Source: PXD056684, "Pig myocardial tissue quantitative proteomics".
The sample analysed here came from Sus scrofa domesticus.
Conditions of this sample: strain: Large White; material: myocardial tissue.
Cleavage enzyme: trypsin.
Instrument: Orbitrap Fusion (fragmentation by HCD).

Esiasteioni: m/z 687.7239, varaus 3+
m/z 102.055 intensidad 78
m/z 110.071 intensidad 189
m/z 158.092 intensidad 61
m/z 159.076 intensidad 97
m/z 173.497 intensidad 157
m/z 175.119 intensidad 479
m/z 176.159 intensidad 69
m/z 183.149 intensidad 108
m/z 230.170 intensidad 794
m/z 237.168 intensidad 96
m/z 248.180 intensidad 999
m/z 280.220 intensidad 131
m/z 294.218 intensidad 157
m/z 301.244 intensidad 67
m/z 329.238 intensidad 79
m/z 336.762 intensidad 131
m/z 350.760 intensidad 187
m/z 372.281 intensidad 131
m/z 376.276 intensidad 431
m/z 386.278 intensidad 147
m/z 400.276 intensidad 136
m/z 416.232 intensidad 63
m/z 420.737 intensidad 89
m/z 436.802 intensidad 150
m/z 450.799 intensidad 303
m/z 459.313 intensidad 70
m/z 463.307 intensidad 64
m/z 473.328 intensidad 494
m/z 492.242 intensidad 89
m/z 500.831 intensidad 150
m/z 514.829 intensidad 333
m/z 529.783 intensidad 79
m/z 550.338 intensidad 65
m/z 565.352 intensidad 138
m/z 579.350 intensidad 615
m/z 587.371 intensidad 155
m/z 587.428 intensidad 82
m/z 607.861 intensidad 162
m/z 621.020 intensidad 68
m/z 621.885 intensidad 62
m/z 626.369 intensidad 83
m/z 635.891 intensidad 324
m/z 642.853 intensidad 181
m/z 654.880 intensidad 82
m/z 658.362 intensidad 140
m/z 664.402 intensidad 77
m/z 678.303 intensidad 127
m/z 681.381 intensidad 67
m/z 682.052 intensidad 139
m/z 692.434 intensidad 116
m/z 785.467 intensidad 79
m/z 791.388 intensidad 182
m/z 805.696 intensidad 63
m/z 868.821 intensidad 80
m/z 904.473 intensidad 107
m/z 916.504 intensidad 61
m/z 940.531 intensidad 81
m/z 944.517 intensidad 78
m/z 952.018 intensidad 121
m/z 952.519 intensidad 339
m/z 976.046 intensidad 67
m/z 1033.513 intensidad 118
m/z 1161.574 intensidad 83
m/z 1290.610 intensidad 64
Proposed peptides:
1) (tmt)-K(tmt)LAEQELIE(cam)TSER (prob. 0.90)
Modified residues: a TMT 6/10/11-plex tag on the N-terminus, a TMT 6/10/11-plex tag on K1 and carbamidomethylation on E9
Formula: C83[13C]8H155N21[15N]2O30
Intensity explained: 43%
Cleavages seen: 10 of 12
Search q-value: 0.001
Precursor neutral mass: 2060.150 Da
Order not shown by the fragments: T10-E12
Fragment annotation: 175.119 = y1 | 492.242 = y4 | 678.303 = y5 | 791.388 = y6 | 904.473 = y7 | 1033.513 = y8 | 1161.574 = y9 | 1290.610 = y10 | 587.428 = b1 | 294.218 = b1 2+ | 350.760 = b2 2+ | 386.278 = b3 2+ | 450.799 = b4 2+ | 514.829 = b5 2+ | 579.350 = b6 2+ | 635.891 = b7 2+ | 692.434 = b8 2+ | 785.467 = b9 2+ | 158.092 = y1-NH3 | 682.052 = precursor-NH3 3+ | 102.055 = Imm-E | 230.170 = tag ion